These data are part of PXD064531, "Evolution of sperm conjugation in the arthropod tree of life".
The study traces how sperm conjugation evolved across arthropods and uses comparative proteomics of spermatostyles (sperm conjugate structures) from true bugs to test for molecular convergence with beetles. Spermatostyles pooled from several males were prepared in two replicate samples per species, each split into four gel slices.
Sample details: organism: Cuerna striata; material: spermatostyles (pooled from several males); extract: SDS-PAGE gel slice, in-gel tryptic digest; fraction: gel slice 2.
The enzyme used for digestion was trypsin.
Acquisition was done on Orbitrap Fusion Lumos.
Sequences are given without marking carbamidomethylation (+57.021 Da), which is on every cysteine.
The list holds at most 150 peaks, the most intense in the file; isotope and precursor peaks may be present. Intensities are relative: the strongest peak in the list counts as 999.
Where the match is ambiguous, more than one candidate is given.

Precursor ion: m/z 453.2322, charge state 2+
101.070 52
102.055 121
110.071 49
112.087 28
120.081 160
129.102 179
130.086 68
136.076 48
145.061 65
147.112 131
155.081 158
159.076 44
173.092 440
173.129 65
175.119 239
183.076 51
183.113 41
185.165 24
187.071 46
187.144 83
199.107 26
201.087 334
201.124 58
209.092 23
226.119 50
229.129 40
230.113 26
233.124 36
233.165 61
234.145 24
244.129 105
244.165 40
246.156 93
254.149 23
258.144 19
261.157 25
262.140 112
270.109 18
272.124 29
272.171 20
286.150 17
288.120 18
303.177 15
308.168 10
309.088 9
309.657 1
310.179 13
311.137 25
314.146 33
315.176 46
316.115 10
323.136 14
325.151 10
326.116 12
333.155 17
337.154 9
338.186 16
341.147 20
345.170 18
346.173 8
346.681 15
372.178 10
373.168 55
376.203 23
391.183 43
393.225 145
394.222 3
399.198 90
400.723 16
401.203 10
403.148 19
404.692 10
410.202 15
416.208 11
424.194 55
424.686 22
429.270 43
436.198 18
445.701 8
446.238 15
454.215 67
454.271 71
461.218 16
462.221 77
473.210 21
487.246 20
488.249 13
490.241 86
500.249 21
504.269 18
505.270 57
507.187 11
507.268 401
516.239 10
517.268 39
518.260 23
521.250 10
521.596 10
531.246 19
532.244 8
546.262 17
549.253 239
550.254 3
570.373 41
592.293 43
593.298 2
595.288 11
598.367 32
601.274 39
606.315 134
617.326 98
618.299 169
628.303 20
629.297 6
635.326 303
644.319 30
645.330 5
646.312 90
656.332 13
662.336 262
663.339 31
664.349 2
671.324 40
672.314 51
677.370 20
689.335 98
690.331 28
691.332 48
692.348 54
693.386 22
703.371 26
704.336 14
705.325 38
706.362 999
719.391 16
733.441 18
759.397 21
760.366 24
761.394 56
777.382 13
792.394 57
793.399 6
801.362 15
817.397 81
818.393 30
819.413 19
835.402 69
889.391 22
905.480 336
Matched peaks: imm E 102.055, y1-18 129.102, y1-17 130.086, b2 145.061, y1 147.112, b3-18 226.119, b3 244.129, y2 262.140, y3-18 373.168, y3 391.183, y8-17^2 401.203, y4 462.221, y5-18 531.246, y5-18+i 532.244, y5 549.253, y5+i 550.254, b7 644.319, y6 662.336, y6+i 663.339
Proposed peptide: SGVLSAEDK
Certainty: almost certain
Other candidates: nothing close
Modified residues: none
Calculated monoisotopic mass: 904.4502 Da
Mass error: -0.4 ppm
Bond coverage: 7 of 8
Neutral mass: 904.450 Da
Order taken from the database: S1-G2
Likely also present: AEAQNFAR, 2+, precursor 453.73. Ions: y1 175.119, b2 201.087, y2 246.156, b3 272.124, y3 393.225, y4 507.268, y5 635.326, y6 706.362, y7 835.402